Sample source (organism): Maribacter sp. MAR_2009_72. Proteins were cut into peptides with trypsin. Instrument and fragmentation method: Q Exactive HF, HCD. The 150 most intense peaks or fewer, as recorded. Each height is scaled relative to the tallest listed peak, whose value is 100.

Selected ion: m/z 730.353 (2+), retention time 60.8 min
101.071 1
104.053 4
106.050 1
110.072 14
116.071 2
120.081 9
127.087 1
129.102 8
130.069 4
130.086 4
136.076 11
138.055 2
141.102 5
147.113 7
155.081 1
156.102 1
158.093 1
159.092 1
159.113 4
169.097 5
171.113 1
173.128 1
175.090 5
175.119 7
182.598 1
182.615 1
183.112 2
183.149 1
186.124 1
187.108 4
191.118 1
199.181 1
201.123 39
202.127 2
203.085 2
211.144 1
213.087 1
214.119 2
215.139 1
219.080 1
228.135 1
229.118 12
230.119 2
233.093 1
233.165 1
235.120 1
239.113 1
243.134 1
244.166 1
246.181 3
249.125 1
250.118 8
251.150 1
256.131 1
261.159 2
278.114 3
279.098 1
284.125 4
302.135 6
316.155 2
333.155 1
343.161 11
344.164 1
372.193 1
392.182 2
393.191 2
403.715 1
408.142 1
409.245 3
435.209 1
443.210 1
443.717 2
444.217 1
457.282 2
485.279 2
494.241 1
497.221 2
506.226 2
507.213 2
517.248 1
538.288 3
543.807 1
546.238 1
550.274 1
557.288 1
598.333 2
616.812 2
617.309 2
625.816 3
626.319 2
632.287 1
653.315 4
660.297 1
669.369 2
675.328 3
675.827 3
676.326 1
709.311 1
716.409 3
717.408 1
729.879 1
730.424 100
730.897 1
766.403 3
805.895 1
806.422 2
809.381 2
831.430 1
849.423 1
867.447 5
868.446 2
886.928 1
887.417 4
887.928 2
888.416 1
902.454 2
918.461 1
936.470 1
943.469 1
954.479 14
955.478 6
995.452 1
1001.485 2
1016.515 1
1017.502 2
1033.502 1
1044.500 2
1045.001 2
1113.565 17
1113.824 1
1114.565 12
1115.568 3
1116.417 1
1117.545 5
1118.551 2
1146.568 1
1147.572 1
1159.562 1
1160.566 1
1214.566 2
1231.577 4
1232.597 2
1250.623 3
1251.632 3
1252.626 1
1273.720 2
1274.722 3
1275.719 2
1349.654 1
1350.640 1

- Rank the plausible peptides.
  1) DINYSTLDEYVK (0.99)

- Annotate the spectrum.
  y1 (147.113), y2 (246.181), y3 (409.245), y4 (538.288), y5 (653.315), y6 (766.403), y7 (867.447), y8 (954.479), y9 (1117.545), y10 (1231.577), b2 (229.118), b3 (343.161), b4 (506.226), y1-H2O (129.102), y1-NH3 (130.086), y8-H2O (936.470), y9-H2O^2 (550.274), y10-NH3 (1214.566), a2 (201.123), EYV internal (392.182), DEY internal (408.142), DEYV internal (507.213), immonium Y (136.076), a2+i (202.127), b2+i (230.119), b3+i (344.164), y7+i (868.446), y8+i (955.478), y9+i (1118.551)

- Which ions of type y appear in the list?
  y1, y2, y3, y4, y5, y6, y7, y8, y9 and y10.